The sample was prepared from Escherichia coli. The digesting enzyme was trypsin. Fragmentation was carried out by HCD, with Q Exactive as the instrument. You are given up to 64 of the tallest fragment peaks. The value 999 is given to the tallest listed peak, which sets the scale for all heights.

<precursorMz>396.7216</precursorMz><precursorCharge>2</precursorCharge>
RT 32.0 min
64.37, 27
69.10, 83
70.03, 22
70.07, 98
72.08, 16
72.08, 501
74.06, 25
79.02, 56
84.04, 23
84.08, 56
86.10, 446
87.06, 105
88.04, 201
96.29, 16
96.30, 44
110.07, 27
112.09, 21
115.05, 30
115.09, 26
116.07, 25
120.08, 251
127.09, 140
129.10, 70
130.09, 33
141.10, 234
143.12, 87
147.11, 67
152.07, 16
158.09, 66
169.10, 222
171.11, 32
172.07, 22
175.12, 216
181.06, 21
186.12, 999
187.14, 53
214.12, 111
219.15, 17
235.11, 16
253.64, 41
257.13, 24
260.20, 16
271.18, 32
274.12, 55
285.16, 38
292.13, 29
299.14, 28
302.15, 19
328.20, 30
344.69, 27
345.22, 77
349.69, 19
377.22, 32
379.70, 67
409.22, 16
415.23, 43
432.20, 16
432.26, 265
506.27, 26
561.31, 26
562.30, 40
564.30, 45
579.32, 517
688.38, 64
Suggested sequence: NVFSGIR (firm, 99%)
Mods: none
Molecular formula: C35H57N11O10
Monoisotopic mass: 791.4290 Da
Mass error: -0.4 ppm
Explained intensity: 65%
Backbone bonds with an ion: 4 of 6
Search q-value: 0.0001
Source protein: Methionine--tRNA ligase (metG, Q8X7E7)
Measured neutral mass: 791.429 Da
Stretches of unproven order: N1-V2, G5-I6
Peak labels:
186.12 → a2
579.32 → y5
72.08 → Imm-V
86.10 → Imm-L/I
432.26 → y4
120.08 → Imm-F
175.12 → y1
214.12 → b2
87.06 → a1
143.12 → int(GI-CO)
345.22 → y3
158.09 → y1-NH3
274.12 → int(FSG-H2O)
415.23 → y4-NH3
562.30 → y5-NH3
171.11 → int(GI)
271.18 → y2-NH3
328.20 → y3-NH3
292.13 → int(FSG)
561.31 → y5-H2O
112.09 → Imm-R-NH3
235.11 → int(FS)